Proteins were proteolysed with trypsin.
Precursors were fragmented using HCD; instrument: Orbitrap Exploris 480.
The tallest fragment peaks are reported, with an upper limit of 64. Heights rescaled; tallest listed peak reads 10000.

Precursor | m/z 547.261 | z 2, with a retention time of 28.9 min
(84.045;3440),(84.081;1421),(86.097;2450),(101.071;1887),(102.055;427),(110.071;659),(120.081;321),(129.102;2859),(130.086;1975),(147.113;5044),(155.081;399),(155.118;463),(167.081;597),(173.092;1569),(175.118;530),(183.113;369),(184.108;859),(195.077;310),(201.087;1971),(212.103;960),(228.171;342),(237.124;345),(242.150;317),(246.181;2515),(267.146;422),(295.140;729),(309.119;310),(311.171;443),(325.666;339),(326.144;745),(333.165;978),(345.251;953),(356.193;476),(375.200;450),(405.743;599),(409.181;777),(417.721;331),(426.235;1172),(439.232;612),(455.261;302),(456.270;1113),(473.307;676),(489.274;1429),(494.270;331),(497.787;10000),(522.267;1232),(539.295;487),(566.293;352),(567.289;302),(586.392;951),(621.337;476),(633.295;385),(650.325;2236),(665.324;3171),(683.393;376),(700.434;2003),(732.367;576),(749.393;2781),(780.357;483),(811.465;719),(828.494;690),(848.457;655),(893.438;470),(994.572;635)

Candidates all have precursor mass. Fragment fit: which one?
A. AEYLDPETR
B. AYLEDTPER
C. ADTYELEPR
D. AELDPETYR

Candidate D. b and y ion matches: 3 for A, 1 for B, 1 for C and 7 for D.

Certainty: 0.99
Matched peaks:
84.045: imm(E-H2O)
86.097: imm(L/I)
102.055: imm(E)
173.092: a2
175.118: y1
201.087: b2
333.165: y5++
439.232: y3
665.324: y5
780.357: y6
893.438: y7